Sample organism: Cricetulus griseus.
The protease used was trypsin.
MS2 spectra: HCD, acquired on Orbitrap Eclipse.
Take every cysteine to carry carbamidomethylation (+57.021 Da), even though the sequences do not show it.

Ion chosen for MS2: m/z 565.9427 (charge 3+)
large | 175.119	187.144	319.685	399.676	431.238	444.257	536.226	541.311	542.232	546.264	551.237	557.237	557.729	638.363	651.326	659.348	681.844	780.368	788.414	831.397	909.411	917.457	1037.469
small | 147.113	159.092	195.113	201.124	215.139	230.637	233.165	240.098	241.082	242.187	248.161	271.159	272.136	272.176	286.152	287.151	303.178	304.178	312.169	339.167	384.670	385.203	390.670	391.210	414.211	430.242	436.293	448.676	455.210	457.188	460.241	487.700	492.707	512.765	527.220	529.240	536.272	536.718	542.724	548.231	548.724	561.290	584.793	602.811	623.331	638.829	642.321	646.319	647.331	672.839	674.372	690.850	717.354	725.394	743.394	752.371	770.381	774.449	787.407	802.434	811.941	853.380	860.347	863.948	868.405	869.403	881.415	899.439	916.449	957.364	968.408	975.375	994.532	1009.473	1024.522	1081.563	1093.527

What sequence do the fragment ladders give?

Taking the precursor at m/z 565.9427 with its charge of 3+, we get a neutral mass of 1694.806 Da.

y series, read from the C-terminus, beginning at water plus a proton (19.018):
y1 175.119: +156.101 = R
y2 303.178: +128.059 = Q
y3 431.238: +128.060 = Q
y4 546.264: +115.026 = D
y5 659.348: +113.084 = L/I
y6 787.407: +128.059 = Q
y7 916.449: +129.042 = E
Step from the final y ion to the whole peptide (MH+): 779.36 = a gap (residues unknown)

Take a proton (1.007) as the start and read the b series from the N-terminus:
b2 304.178: +303.171 = perhaps F + R (order unknown)
b3 391.210: +87.032 = S
b5 651.326: +260.116 = perhaps L/I + M(+15.99), or P + Y (order unknown)
b6 780.368: +129.042 = E
b7 909.411: +129.043 = E
b8 1037.469: +128.058 = Q

Putting the steps together: <gap 303.171>S<gap 260.116>EEQLDQQR. This is not a full sequence. Read L as L or I.

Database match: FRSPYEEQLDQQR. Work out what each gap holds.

The gap of 303.171 is FR, calculated 303.170.
The gap of 260.116 is PY, calculated 260.116.
Its calculated mass is 1694.801 Da, and the precursor gives 1694.806.

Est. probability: 0.99
Peaks accounted for: y1 at 175.119, y2-NH3 at 286.152, b2-NH3 at 287.151, y2 at 303.178, b2 at 304.178, y6-H2O++ at 385.203, b3 at 391.210, y3-NH3 at 414.211, y3 at 431.238, b7++ at 455.210, y4-NH3 at 529.240, y4 at 546.264, a5 at 623.331, y5-NH3 at 642.321, b5 at 651.326, y5 at 659.348, a6 at 752.371, y6-NH3 at 770.381, b6 at 780.368, y6 at 787.407, a7 at 881.415, b7 at 909.411, y7 at 916.449, a8 at 1009.473, b8 at 1037.469